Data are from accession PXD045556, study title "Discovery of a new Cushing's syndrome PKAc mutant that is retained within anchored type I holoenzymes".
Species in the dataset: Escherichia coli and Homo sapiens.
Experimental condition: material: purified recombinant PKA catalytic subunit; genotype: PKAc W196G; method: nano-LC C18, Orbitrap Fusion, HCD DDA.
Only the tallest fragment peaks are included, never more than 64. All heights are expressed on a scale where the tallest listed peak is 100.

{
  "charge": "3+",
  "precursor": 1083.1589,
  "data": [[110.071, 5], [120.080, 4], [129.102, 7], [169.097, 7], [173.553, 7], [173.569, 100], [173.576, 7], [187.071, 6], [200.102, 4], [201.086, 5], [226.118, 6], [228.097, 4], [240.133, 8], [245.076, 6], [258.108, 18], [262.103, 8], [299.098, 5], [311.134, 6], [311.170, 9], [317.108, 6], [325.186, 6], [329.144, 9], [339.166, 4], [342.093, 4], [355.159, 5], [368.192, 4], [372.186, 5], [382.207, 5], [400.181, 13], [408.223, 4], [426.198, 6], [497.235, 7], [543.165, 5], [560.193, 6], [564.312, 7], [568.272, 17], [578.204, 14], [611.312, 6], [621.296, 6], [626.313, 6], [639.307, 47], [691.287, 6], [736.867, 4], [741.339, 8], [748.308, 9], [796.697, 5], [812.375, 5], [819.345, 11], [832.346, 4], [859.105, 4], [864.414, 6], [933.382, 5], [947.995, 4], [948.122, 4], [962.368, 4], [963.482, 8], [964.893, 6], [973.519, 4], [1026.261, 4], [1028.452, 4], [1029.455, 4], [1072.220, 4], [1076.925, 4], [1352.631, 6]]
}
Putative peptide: unassigned
Measured neutral mass: 3246.455 Da